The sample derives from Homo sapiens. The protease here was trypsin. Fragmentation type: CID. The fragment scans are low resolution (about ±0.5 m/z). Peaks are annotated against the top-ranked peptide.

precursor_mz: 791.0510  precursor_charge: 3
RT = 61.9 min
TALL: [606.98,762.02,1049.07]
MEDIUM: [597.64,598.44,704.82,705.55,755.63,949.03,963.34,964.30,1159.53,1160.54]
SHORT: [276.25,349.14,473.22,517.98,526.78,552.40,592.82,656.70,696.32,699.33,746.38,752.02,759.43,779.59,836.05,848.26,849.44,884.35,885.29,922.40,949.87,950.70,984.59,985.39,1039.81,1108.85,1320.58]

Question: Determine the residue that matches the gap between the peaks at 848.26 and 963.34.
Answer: Spacing 115.08 -> aspartate (D), residue mass 115.03.

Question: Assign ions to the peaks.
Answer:
* 276.25 = y2
* 848.26 = y7
* 963.34 = y8
* 1159.53 = y10
* 696.32 = b4
* 526.78 = b8 2+
* 606.98 = b9 2+
* 704.82 = b11 2+
* 762.02 = b12 2+
* 884.35 = b14 2+
* 949.03 = b15 2+
* 984.59 = b16 2+
* 849.44 = y7 isotope

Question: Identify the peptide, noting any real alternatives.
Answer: {"(+229.16)-HTEVPTGTC(+57.02)PVDPFEAQWA": 0.99}